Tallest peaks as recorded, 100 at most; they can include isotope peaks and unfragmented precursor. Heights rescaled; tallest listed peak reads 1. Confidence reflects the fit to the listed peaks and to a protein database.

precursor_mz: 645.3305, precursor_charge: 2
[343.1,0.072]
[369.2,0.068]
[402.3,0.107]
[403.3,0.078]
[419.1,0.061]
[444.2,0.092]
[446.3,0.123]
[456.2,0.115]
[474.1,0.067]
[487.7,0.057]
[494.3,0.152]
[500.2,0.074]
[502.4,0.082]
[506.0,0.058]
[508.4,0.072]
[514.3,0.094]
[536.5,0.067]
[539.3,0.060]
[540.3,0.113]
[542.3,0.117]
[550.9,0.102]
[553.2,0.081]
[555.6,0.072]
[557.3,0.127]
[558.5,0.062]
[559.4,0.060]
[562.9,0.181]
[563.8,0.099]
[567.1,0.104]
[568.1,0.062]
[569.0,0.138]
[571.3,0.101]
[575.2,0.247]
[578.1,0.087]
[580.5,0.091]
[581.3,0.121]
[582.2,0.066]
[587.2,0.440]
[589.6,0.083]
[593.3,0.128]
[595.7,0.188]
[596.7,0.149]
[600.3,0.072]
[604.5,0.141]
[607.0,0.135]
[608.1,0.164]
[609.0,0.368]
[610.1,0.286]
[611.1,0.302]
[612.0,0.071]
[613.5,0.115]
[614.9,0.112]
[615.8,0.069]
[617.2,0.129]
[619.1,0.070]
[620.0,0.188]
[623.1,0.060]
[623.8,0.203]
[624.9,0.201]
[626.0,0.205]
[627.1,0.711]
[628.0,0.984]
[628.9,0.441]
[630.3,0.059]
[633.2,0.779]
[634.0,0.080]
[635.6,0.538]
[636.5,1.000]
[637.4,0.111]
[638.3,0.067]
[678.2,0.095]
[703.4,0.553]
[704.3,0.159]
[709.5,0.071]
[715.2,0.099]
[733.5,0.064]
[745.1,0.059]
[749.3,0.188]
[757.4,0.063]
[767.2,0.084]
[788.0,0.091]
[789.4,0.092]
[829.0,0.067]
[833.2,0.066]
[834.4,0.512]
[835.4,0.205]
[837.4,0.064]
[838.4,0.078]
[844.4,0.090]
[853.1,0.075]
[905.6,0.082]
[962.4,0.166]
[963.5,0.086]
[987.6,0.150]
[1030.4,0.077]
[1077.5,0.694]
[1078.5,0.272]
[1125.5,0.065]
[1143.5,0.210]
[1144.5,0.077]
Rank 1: VIDGAMGAEWLK - secure, 99%
Molecular formula: C58H92N14O17S | Mass error: -1.6 ppm | Share of listed intensity explained: 32% | Backbone bonds with an ion: 9 of 11 | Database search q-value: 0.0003 | Precursor neutral mass: 1288.646 Da
Ions assigned: 446.3 = y3; 575.2 = y4; 703.4 = y6; 834.4 = y7; 962.4 = y9; 1077.5 = y10; 539.3 = y10++; 595.7 = y11++; 456.2 = b5; 587.2 = b6; 844.4 = b9; 1030.4 = b10; 1143.5 = b11; 557.3 = y4-H2O; 1125.5 = b11-H2O; 636.5 = p-H2O++; 704.3 = y6 13C; 835.4 = y7 13C; 963.5 = y9 13C; 1078.5 = y10 13C; 1144.5 = b11 13C

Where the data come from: The peptides come from proteins digested with trypsin. Fragmentation method: CID. Fragment masses are of low resolution, good to about 0.5 m/z.